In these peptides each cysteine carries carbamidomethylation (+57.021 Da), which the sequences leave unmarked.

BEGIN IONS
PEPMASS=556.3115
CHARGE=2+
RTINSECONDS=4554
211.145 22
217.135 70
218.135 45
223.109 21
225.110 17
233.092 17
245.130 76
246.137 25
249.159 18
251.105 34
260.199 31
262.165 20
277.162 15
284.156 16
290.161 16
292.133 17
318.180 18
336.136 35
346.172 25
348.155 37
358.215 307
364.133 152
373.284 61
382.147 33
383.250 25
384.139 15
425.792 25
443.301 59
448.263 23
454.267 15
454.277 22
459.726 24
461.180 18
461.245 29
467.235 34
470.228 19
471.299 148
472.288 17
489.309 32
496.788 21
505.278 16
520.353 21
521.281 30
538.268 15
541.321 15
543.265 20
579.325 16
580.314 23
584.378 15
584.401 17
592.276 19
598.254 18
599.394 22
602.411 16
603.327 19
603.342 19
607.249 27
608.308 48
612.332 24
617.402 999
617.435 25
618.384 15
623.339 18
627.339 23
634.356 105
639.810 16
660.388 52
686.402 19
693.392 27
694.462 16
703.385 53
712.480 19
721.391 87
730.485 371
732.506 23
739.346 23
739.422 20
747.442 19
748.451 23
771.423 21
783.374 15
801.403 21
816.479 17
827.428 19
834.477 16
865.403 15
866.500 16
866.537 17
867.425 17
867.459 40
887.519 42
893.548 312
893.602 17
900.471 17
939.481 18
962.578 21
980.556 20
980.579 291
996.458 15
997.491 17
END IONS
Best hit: MSYLPFIIK (confidence 99%)
Formula: C55H86N10O12S | Intensity explained: 59% | Neutral mass: 1110.608 Da | Stretches of unproven order: I8-K9
Annotation:
* 617.402 = y5
* 730.485 = y6
* 893.548 = y7
* 358.215 = LPF internal
* 980.579 = y8
* 364.133 = b3-H2O
* 471.299 = LPFI internal
* 245.130 = PF internal
* 217.135 = PF-CO internal
* 373.284 = y3
* 382.147 = b3
* 260.199 = y2
* 739.346 = b6
* 211.145 = LP internal
* 962.578 = y8-H2O
* 520.353 = y4
* 592.276 = b5

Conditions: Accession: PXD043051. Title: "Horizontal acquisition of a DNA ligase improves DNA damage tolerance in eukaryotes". Species: Adineta vaga. Sample details: material: whole animal soluble protein extract. Proteins were subjected to digestion with trypsin. Instrument: timsTOF Pro.